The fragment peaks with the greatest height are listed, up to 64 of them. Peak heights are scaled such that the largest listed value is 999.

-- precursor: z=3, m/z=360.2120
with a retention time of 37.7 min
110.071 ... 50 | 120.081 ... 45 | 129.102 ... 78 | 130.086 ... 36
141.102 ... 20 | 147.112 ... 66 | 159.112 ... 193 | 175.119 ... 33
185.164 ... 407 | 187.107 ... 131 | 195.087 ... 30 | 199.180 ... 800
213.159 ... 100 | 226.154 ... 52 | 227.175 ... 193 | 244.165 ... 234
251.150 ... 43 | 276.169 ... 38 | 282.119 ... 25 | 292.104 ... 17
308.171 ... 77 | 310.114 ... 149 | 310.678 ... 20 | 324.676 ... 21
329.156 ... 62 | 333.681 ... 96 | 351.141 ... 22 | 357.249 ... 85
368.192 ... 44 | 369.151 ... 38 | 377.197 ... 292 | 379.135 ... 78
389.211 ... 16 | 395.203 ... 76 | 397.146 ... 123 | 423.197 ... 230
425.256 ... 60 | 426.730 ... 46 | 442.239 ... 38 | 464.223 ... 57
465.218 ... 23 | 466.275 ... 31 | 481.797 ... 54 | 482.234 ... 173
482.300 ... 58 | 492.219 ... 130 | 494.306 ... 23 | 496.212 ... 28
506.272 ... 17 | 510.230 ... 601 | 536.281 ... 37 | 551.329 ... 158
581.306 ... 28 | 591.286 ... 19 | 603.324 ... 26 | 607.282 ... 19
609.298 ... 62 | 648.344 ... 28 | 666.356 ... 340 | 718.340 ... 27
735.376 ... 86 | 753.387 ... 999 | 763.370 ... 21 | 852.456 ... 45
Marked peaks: 147.112 y1 | 244.165 y2 | 357.249 y3 | 494.306 y4 | 551.329 y5 | 276.169 y5++ | 666.356 y6 | 333.681 y6++ | 753.387 y7 | 377.197 y7++ | 852.456 y8 | 426.730 y8++ | 227.175 b2 | 129.102 y1-H2O | 130.086 y1-NH3 | 226.154 y2-H2O | 735.376 y7-H2O | 368.192 y7-H2O++ | 199.180 a2 | 159.112 VS-CO internal | 185.164 LV-CO internal | 187.107 VS internal | 195.087 GH internal | 213.159 LV internal | 251.150 HL internal | 308.171 GHL internal | 310.114 N[Deamidated]GH internal | 397.146 SN[Deamidated]GH internal | 423.197 N[Deamidated]GHL internal | 110.071 Imm-H
Candidate peptides: {"LLVSN[Deamidated]GHLPK": "confident, 99%"}
PTMs: deamidation on N5
Elemental formula: C49H83N13O14
Theoretical neutral mass: 1077.6182 Da
Error: -3.8 ppm
Bond coverage: 8 of 9
Protein: Leucine-rich repeats and immunoglobulin-like domains protein 1 (LRIG1, Q96JA1)
Residues: 1055-1064
Taxon: Homo sapiens
Neutral mass: 1077.614 Da
Residues the ladder does not order: none

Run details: The sample was prepared from Homo sapiens. Fragmentation by HCD.